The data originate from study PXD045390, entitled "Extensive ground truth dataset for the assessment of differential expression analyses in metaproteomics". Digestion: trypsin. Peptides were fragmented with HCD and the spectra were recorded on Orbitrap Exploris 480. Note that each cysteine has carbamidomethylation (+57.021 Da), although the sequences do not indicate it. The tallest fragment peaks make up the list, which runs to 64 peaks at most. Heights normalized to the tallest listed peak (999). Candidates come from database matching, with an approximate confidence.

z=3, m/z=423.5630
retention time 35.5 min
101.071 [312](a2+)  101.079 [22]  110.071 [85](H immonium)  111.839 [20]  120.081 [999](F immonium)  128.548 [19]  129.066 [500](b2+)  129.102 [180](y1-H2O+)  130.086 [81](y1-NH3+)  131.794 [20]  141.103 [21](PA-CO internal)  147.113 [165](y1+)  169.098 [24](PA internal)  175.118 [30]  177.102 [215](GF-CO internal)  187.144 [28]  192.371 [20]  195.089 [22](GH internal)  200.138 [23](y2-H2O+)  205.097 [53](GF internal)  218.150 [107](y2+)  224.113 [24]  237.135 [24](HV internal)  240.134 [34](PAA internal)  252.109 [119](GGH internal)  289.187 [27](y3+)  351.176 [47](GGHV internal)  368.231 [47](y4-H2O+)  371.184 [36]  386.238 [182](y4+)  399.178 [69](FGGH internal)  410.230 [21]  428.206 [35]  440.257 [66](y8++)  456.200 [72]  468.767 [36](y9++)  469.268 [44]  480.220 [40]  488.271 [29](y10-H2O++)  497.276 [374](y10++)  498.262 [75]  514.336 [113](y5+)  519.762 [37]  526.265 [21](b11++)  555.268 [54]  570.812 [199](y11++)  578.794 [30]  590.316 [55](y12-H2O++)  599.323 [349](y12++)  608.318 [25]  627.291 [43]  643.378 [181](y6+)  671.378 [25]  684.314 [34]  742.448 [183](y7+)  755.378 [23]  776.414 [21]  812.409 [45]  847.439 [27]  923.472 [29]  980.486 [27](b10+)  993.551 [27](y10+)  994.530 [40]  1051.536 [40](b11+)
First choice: AGFGGHVEKPAAK - 0.99
Monoisotopic mass: 1267.6673 Da
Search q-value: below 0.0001
Neutral mass: 1267.667 Da